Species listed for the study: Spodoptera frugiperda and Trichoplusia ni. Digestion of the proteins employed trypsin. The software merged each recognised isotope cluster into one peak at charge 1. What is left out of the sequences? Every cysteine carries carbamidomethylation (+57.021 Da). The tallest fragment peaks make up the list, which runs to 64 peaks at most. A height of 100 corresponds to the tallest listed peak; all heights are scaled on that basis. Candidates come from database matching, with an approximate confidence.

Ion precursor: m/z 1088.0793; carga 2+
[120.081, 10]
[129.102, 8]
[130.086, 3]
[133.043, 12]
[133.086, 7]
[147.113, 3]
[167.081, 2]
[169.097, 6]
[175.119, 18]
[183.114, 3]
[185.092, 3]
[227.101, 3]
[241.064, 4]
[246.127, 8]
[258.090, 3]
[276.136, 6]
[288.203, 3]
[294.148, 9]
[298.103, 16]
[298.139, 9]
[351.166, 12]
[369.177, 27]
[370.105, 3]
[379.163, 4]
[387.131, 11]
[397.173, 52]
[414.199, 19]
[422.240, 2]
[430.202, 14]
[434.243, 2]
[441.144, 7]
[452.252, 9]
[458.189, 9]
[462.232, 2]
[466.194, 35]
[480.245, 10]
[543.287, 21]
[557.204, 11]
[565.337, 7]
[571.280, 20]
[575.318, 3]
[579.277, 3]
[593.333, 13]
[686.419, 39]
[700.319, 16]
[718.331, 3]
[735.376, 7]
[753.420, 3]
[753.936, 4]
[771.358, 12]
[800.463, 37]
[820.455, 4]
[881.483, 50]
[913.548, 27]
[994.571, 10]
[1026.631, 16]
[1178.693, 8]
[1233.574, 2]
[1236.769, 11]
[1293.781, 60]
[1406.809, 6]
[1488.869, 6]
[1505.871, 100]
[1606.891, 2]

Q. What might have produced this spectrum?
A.
  (-17.03)-QGEVCLPDGPLLLNPTSLLR (0.99)

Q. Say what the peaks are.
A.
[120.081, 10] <none>
[129.102, 8] <none>
[130.086, 3] <none>
[133.043, 12] <imm C(cam)>
[133.086, 7] <none>
[147.113, 3] <none>
[167.081, 2] <none>
[169.097, 6] <none>
[175.119, 18] <y1>
[183.114, 3] <none>
[185.092, 3] <none>
[227.101, 3] <none>
[241.064, 4] <none>
[246.127, 8] <none>
[258.090, 3] <none>
[276.136, 6] <none>
[288.203, 3] <y2>
[294.148, 9] <none>
[298.103, 16] <b3>
[298.139, 9] <none>
[351.166, 12] <none>
[369.177, 27] <a4>
[370.105, 3] <none>
[379.163, 4] <b4-H2O>
[387.131, 11] <none>
[397.173, 52] <b4>
[414.199, 19] <none>
[422.240, 2] <none>
[430.202, 14] <none>
[434.243, 2] <none>
[441.144, 7] <none>
[452.252, 9] <none>
[458.189, 9] <none>
[462.232, 2] <none>
[466.194, 35] <none>
[480.245, 10] <PDGPL internal>
[543.287, 21] <none>
[557.204, 11] <b5>
[565.337, 7] <none>
[571.280, 20] <none>
[575.318, 3] <none>
[579.277, 3] <none>
[593.333, 13] <PDGPLL internal>
[686.419, 39] <y6>
[700.319, 16] <none>
[718.331, 3] <none>
[735.376, 7] <none>
[753.420, 3] <none>
[753.936, 4] <none>
[771.358, 12] <none>
[800.463, 37] <y7>
[820.455, 4] <none>
[881.483, 50] <y16-NH3++>
[913.548, 27] <y8>
[994.571, 10] <none>
[1026.631, 16] <y9>
[1178.693, 8] <none>
[1233.574, 2] <none>
[1236.769, 11] <y11>
[1293.781, 60] <y12>
[1406.809, 6] <none>
[1488.869, 6] <none>
[1505.871, 100] <y14>
[1606.891, 2] <none>

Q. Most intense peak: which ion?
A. The peak at m/z 1505.871 is the ion y14, which here means the last 14 residues (PDGPLLLNPTSLLR), charge 1+.